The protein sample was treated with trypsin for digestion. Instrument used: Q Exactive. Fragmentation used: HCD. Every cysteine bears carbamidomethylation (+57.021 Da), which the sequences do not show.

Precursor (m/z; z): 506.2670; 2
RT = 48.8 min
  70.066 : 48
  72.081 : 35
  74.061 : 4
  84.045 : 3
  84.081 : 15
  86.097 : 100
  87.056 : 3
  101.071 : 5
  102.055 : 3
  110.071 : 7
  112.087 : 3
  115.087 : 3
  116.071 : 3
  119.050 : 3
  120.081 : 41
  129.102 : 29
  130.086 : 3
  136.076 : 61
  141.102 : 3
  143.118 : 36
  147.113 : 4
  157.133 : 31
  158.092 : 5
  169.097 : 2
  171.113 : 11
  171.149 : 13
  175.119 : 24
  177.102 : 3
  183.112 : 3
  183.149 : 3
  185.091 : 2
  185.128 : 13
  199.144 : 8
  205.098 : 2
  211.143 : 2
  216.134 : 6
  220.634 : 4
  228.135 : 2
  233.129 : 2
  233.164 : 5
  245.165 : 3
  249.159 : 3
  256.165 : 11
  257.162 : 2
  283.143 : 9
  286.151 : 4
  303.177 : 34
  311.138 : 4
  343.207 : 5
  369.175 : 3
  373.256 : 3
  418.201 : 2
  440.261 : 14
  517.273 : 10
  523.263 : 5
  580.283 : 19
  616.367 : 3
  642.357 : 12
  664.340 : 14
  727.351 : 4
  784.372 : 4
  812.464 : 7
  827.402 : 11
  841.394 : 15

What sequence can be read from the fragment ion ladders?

The precursor has m/z 506.2670 and charge 2+, which gives a neutral mass of 1010.519 Da.

y ions read from the C-terminal end; the starting point is water plus a proton (19.018):
y1 175.119: +156.101 = R
y2 303.177: +128.058 = Q
y3 418.201: +115.024 = D
y4 517.273: +99.072 = V
y5 664.340: +147.067 = F
y6 827.402: +163.062 = Y
MH+ - last y ion: 184.12 = a gap that may be A + L/I (this step gives no order)

That gives {184.12}YFVDQR; these steps do not settle the rest.

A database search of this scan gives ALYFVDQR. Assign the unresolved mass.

184.12 Da is AL, whose residues add up to 184.121.
The whole peptide comes to 1010.519 Da, against 1010.519 measured.

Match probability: 0.99
Fragment matches: 86.097 = imm. L/I | 136.076 = imm. Y | 120.081 = imm. F | 72.081 = imm. V | 303.177 = y(2) | 157.133 = a(2) | 175.119 = y(1) | 664.340 = y(5) | 185.128 = b(2) | 827.402 = y(6) | 517.273 = y(4) | 283.143 = internal YF-28 | 158.092 = y(1)-17 | 101.071 = imm. Q | 286.151 = y(2)-17 | 311.138 = internal YF | 112.087 = imm. R-17 | 84.045 = imm. Q-17 | 418.201 = y(3)